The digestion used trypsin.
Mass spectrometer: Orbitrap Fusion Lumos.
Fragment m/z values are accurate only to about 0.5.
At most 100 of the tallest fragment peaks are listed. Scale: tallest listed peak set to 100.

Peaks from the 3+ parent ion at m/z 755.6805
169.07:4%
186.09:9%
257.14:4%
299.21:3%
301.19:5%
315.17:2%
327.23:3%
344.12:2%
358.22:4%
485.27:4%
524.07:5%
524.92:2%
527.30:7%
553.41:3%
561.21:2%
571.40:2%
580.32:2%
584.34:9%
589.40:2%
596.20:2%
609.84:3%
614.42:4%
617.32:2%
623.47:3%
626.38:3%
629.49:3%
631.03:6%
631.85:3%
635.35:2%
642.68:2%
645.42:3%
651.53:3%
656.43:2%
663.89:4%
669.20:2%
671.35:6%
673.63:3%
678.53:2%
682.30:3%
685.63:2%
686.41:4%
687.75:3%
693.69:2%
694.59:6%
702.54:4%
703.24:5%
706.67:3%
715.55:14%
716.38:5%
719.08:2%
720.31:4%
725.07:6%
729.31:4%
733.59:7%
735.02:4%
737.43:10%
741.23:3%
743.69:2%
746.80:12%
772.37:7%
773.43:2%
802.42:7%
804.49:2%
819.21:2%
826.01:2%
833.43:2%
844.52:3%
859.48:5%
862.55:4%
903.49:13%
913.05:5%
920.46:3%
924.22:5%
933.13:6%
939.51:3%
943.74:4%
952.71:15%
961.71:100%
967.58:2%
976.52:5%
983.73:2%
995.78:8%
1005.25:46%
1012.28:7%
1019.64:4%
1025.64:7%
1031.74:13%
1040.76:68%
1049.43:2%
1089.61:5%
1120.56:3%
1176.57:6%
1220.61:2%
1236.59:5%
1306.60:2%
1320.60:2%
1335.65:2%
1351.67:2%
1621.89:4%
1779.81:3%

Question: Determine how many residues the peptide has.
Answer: Its length is 21 residues.

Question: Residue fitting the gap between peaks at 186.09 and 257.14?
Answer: The spacing comes out at 71.05. That corresponds to alanine (A), residue mass 71.04.

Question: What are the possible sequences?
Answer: {"GQASPTSREDFE[Carbamidomethyl]TSTSPEGPK": "probable"}

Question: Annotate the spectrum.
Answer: 301.19 -> y3, 527.30 -> y5, 614.42 -> y6, 715.55 -> y7, 358.22 -> y7++, 802.42 -> y8, 903.49 -> y9, 1089.61 -> y10, 1236.59 -> y11, 1351.67 -> y12, 862.55 -> y15++, 913.05 -> y16++, 961.71 -> y17++, 1005.25 -> y18++, 1040.76 -> y19++, 186.09 -> b2, 257.14 -> b3, 344.12 -> b4, 1176.57 -> b11, 952.71 -> y17-H2O++, 1031.74 -> y19-H2O++, 169.07 -> b2-NH3, 716.38 -> y7 13C

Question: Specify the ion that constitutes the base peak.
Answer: You are looking at y17++ at m/z 961.71, which corresponds to the last 17 residues (PTSREDFETSTSPEGPK), charge 2+.

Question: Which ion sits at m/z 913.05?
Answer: Identity of m/z 913.05: y16++ - the last 16 residues (TSREDFETSTSPEGPK), charge 2+.